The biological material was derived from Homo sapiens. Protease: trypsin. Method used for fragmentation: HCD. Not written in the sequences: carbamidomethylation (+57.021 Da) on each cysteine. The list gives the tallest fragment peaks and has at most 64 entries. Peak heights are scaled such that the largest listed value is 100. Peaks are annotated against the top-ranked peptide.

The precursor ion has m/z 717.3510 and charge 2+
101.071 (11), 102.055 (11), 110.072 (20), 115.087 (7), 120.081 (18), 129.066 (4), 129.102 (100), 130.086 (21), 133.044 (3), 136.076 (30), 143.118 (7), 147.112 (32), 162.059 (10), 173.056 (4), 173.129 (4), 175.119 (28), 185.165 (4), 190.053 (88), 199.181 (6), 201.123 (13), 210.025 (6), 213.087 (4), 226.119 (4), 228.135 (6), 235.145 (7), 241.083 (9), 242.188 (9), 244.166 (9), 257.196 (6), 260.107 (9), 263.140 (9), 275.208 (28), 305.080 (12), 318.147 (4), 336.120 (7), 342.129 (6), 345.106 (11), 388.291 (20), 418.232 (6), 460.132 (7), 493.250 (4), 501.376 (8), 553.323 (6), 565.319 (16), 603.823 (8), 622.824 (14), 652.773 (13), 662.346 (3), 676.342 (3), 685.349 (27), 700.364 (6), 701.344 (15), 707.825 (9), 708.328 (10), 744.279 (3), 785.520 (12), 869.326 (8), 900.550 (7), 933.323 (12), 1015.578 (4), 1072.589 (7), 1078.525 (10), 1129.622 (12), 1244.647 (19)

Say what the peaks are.
147.11 = y1 +K, 275.21 = y2 +K, 388.29 = y3 +I, 501.38 = y4 +I, 785.52 = y7 +GNL, 900.55 = y8 +D, 1015.58 = y9 +D, 1072.59 = y10 +G, 1129.62 = y11 +G, 565.32 = y11++, 1244.65 = y12 +D, 622.82 = y12++, 190.05 = b1 +[+42.0106]-M[+15.9949], 305.08 = b2 +D, 933.32 = b9, 129.10 = y1-H2O, 130.09 = y1-NH3, 257.20 = y2-H2O, 241.08 = b2-CH4SO, 869.33 = b9-CH4SO, 162.06 = a1, 685.35 = p-CH4SO++, 345.11 = int DGGD

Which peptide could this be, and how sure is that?
[+42.0106]-M[+15.9949]DGGDDGNLIIKK, 99%

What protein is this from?
PSME3-interacting protein (PSME3IP1, Q9GZU8), residues 1 to 13.

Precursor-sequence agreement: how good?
+0.5 ppm, based on a calculated m/z of 717.3507.

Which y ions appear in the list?
y1, y2, y3, y4, y7, y8, y9, y10, y11 and y12.

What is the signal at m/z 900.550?
The peak at m/z 900.550 belongs to y8, i.e. the last 8 residues (DGNLIIKK), charge 1+.